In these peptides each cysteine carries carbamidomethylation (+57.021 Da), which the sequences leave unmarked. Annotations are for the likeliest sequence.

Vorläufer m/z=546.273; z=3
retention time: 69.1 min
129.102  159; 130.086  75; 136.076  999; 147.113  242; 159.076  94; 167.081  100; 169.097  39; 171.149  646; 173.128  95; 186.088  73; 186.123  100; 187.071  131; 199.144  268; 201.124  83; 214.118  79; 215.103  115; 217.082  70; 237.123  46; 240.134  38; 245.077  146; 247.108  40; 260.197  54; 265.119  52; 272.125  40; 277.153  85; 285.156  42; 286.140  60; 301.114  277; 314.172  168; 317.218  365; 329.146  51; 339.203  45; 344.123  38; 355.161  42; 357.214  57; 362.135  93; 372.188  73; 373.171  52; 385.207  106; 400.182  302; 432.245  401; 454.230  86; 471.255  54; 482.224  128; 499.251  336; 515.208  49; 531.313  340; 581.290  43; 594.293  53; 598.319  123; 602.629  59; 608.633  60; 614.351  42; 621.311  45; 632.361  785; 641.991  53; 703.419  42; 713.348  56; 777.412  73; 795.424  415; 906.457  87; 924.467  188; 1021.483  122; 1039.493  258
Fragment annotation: y1 (147.11), y2 (260.20), y3 (317.22), y4 (432.25), y5 (531.31), y6 (632.36), y7 (795.42), y8 (924.47), y9 (1039.49), b2 (199.14), b3 (314.17), b4 (385.21), b5 (499.25), b6 (598.32), b7 (713.35), y1-H2O (129.10), y1-NH3 (130.09), y6-H2O (614.35), y7-H2O (777.41), y8-H2O (906.46), y9-H2O (1021.48), b5-NH3 (482.22), b6-NH3 (581.29), a2 (171.15), a4 (357.21), a5 (471.26), int. DA-CO (159.08), int. TV-CO (173.13), int. AN (186.09), int. NV-CO (186.12), int. DA (187.07), int. TV (201.12), int. NV (214.12), int. VD (215.10), int. DE-CO (217.08), int. YT-CO (237.12), int. DE (245.08), int. YT-H2O (247.11), int. YT (265.12), int. VDG (272.13), int. ANV (285.16), int. VDA (286.14), int. DAN (301.11), int. NVD (329.15), int. TVDG (373.17), int. VDAN (400.18), immonium Y (136.08)
Sequence: VVDANVDEYTVDGLK
Match probability: 99%
Other contenders: none close
Modified residues: none
Matched intensity: 90%
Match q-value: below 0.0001
Precursor neutral mass: 1635.797 Da

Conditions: Cleavage enzyme: trypsin. Instrument used: Orbitrap Exploris 480. Fragmentation used: HCD.